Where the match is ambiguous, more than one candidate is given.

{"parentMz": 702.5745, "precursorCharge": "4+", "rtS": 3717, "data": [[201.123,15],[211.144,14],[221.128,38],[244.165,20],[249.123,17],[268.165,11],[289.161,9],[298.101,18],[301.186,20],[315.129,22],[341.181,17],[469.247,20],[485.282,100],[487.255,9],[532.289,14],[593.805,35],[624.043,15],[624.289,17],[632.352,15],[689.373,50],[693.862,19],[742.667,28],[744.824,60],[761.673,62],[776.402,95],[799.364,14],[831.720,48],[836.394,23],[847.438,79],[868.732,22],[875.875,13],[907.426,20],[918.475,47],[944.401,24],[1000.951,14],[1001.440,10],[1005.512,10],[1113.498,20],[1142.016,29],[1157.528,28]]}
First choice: GQEPLGPGALHFDLRDDDDAEEEGPK
Conf.: 90%
Mods: none
Formula: C119H179N33O46
Mass error: +0.2 ppm
Share of listed intensity explained: 42%
Residues the ladder does not order: G1-E3, P7-A9, F12-D13, L14-E23, P25-K26
Fragment annotation: 244.17 = y(2), 268.17 = int(PLG), 298.10 = b(3)-NH3, 301.19 = y(3), 315.13 = b(3), 532.29 = int(FDLR), 593.81 = b(12)-H2O^2, 624.04 = y(23)^4, 624.29 = y(23)^4 isotope, 742.67 = y(20)^3, 744.82 = y(13)^2, 761.67 = y(21)^3, 799.36 = y(22)^3, 831.72 = y(23)^3, 875.88 = y(15)^2, 944.40 = y(16)^2, 1000.95 = y(17)^2, 1113.50 = y(20)^2, 1142.02 = y(21)^2

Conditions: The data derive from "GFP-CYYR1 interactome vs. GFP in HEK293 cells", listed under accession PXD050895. Taxon: Homo sapiens. Digestion protease: trypsin. Acquired on Q Exactive HF-X with HCD.